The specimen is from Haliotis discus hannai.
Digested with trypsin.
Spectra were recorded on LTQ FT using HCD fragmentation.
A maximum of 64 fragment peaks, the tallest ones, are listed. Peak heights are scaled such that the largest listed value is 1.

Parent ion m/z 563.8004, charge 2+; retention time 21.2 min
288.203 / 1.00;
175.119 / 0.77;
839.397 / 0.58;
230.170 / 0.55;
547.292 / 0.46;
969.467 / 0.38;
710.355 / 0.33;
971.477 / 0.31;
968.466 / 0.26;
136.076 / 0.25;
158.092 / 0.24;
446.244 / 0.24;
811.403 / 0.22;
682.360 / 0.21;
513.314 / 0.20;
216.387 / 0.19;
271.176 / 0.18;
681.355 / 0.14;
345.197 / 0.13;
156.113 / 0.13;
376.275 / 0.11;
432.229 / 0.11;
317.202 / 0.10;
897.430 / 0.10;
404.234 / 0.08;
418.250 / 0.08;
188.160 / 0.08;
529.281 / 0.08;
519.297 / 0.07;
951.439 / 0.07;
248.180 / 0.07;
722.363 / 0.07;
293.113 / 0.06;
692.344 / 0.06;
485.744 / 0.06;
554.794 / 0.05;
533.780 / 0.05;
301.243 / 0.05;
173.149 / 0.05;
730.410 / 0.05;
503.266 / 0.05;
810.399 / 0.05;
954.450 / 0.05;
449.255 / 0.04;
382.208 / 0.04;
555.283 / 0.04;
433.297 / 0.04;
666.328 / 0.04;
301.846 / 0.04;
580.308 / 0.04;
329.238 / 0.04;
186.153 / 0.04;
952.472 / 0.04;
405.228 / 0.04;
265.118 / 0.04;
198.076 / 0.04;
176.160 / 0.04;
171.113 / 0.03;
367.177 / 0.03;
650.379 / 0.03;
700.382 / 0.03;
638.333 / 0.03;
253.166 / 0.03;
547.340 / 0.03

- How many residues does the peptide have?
  The peptide has 7 residues.

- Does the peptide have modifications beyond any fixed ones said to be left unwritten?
  Yes, a TMT 6/10/11-plex tag on the N-terminus.

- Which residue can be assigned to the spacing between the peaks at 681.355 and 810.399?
  Gap: 129.044 | Match: glutamate (E) | Residue mass: 129.043

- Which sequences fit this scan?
  (+229.16)-SETYELR
Estimated probability: 0.99
Not ruled out: none in contention

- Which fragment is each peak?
  136.08 is imm. Y; 158.09 is y1-NH3; 175.12 is y1; 230.17 is tag ion; 265.12 is internal-TY; 271.18 is y2-NH3; 288.20 is y2; 293.11 is internal-YE; 317.20 is b1; 418.25 is a2; 446.24 is b2; 519.30 is a3; 529.28 is b3-H2O; 547.29 is b3; 554.79 is prec-H2O^2+; 555.28 is prec-NH3^2+; 580.31 is y4; 681.36 is y5; 682.36 is a4; 692.34 is b4-H2O; 710.36 is b4; 810.40 is y6; 811.40 is a5; 839.40 is b5; 952.47 is b6

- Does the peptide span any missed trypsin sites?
  There are none.